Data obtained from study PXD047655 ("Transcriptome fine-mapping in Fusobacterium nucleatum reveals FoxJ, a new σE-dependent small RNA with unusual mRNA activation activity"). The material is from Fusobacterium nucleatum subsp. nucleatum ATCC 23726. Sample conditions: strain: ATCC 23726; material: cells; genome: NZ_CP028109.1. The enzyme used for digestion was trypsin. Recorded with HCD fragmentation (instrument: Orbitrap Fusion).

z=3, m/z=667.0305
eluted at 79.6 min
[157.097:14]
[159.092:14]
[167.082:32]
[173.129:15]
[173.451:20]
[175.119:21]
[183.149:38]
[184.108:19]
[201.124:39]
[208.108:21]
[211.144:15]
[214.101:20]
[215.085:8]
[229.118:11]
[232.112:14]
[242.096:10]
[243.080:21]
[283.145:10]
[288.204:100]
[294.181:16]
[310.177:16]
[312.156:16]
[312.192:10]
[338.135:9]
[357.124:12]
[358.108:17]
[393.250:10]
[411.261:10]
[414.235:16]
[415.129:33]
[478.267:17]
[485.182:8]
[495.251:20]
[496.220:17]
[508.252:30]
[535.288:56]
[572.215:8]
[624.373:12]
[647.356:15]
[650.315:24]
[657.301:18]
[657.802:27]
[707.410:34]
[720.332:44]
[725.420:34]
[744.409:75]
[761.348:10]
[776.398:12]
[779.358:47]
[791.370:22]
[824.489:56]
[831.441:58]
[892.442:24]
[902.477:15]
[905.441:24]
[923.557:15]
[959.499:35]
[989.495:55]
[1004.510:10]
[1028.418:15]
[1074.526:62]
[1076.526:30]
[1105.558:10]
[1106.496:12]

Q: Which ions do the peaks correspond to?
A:
ion	m/z
b2-NH3	211.144
int PLT-H2O	294.181
y2	310.177
int PLT	312.192
int PLTV	411.261
b4	414.235
y4	478.267
y9 2+	495.251
y5	535.288
b6	624.373
y6	650.315
b7-H2O	707.410
b7	725.420
y7-H2O	761.348
y7	779.358
b8	824.489
y8	892.442
b9	923.557
y9	989.495
y10	1076.526

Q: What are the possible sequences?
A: KVGEPLTVVSPIEDGPAYK (0.99)
Probably co-isolated: QMDGASPMLDLR/2 at m/z 667.32, with y1 175.119, y2 288.204, y5 647.356, y6 744.409, y7 831.441, y8 902.477, y9 959.499, y10 1074.526